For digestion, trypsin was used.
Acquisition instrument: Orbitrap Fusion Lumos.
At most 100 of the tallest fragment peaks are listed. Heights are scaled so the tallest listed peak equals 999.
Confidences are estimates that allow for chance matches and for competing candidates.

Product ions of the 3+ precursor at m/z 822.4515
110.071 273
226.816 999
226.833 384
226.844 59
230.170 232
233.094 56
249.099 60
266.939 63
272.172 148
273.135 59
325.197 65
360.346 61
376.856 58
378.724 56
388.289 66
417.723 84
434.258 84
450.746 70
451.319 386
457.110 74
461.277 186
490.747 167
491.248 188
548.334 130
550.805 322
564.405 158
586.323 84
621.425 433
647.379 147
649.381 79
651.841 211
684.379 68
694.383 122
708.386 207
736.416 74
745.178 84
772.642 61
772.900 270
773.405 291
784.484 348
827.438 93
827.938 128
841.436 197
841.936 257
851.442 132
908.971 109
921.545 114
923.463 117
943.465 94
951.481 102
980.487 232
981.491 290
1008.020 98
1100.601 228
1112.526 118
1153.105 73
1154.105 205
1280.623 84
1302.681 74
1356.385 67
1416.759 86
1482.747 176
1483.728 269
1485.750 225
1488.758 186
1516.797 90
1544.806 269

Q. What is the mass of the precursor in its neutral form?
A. The expression (m/z − 1.00728) × 3 evaluates to 2464.333 Da.

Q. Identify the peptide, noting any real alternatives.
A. (tmtpro)-GREPQLDAMLEHYGIK(tmtpro)
Est. probability: 99%
Alternative assignments: -

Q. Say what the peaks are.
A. H immonium at 110.07 | y1 at 451.32 | y5++ at 461.28 | b7++ at 550.81 | y2 at 564.41 | b8++ at 586.32 | y3 at 621.43 | b3 at 647.38 | b9++ at 651.84 | b10++ at 708.39 | b11++ at 772.90 | b11++ M+1 at 773.41 | y4 at 784.48 | b12++ at 841.44 | b12++ M+1 at 841.94 | y5 at 921.55 | b14++ at 951.48 | b15++ at 1008.02 | b7 at 1100.60 | b9 at 1302.68 | b11 at 1544.81

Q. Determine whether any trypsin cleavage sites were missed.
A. Yes; the enzyme missed 1, after R2.